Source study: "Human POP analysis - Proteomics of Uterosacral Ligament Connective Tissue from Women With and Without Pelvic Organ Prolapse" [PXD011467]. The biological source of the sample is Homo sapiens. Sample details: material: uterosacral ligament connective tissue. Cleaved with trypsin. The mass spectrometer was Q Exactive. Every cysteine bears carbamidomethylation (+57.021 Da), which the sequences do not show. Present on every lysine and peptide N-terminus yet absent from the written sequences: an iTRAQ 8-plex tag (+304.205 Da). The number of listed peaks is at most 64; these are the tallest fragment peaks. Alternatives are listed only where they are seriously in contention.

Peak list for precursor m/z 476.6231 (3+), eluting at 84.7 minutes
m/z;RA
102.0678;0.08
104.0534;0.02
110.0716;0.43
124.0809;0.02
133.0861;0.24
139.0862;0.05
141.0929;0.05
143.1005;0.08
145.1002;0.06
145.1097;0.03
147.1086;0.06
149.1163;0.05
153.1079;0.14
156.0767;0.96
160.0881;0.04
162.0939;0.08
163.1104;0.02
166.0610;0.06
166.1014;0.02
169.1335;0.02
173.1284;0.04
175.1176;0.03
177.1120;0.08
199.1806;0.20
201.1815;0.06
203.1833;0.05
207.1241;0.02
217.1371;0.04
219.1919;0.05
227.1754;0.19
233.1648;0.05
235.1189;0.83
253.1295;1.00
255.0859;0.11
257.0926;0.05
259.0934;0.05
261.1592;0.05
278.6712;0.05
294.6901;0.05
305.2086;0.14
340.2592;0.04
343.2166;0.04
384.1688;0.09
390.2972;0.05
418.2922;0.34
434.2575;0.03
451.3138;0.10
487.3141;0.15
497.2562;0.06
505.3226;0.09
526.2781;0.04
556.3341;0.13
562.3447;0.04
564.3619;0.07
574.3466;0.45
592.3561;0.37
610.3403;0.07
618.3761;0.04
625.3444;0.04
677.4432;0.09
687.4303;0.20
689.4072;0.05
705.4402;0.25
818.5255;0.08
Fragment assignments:
y1 +H: 156.0767
y2 +P: 253.1295
y3 +M: 384.1688
y4 +L: 497.2562
y5 +I: 610.3403
b1 +L: 418.2922
b2 +S: 505.3226
b3 +S: 592.3561
b4 +L: 705.4402
b5 +I: 818.5255
y2-H2O: 235.1189
b2-H2O: 487.3141
b3-H2O: 574.3466
b4-H2O: 687.4303
a1: 390.2972
a3: 564.3619
a4: 677.4432
int. LI-CO: 199.1806
int. LI: 227.1754
int. LII: 340.2592
imm. M: 104.0534
imm. H: 110.0716
Call: LSSLIILMPH 0.99
PTMs: only the fixed ones
Chemical formula: C59[13C]7H114N15[15N]O16S
Theoretical neutral mass: 1426.8525 Da
Share of listed intensity explained: 71%
Cleavages seen: 9 of 9
Source protein: Serpin H1 (SERPINH1, P50454)
Residues: 264-273
Observed mass: 1426.847 Da
Stretches of unproven order: none